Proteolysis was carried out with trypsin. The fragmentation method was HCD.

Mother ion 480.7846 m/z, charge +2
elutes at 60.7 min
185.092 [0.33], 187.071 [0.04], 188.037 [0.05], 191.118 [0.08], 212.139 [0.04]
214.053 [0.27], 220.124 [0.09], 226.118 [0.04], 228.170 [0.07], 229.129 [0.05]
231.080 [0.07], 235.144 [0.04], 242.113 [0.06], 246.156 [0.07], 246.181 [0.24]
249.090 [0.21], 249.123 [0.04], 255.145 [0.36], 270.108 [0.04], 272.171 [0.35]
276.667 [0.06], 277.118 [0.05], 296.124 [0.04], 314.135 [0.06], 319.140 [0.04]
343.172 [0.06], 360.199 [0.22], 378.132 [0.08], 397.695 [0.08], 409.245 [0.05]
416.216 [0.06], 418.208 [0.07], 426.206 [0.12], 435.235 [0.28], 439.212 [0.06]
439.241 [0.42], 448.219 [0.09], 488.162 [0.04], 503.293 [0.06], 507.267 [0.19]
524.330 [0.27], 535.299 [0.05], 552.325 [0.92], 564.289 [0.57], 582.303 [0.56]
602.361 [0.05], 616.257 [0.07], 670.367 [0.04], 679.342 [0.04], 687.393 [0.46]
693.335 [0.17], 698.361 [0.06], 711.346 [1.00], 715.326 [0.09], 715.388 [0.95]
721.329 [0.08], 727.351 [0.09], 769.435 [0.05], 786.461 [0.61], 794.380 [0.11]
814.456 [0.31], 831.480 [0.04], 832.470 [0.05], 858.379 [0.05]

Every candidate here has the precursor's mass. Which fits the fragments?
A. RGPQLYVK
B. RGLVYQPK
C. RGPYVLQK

A: RGPQLYVK. The number of matched b and y ions is 8 for A, 1 for B and 1 for C.

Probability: 0.98
Ion assignments: 220.124 is b4++, 228.170 is y2-H2O, 246.181 is y2, 276.667 is b5++, 409.245 is y3, 439.241 is b4, 524.330 is a5, 535.299 is b5-NH3, 552.325 is b5, 687.393 is a6, 698.361 is b6-NH3, 715.388 is b6, 786.461 is a7, 814.456 is b7
Probable co-eluting peptide: TM[Oxidation]EFYPR (2+), giving 249.090 is b2, 272.171 is y2, 378.132 is b3, 435.235 is y3, 582.303 is y4, 711.346 is y5, 858.379 is y6